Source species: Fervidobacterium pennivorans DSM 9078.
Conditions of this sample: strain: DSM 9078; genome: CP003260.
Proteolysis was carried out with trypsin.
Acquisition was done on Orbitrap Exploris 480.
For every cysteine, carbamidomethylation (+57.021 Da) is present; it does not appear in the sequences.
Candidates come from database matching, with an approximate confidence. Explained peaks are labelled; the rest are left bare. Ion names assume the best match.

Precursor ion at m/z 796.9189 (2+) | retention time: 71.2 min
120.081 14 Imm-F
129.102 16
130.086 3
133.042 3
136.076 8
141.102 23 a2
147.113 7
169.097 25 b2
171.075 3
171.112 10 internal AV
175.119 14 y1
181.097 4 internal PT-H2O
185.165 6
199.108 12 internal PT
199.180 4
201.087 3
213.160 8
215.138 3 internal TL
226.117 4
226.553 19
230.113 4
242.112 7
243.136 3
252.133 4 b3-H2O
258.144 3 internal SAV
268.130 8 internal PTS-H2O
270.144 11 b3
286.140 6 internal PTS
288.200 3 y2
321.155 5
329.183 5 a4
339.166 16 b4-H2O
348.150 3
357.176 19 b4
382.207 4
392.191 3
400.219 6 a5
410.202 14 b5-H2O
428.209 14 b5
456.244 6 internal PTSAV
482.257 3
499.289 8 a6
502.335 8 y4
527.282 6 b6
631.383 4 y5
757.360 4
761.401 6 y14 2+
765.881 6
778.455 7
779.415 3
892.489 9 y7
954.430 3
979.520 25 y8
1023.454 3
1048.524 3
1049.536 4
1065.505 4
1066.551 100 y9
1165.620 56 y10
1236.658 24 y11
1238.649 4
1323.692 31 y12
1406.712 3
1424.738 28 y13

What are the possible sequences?
APTSAVSSNFETLIR (99%)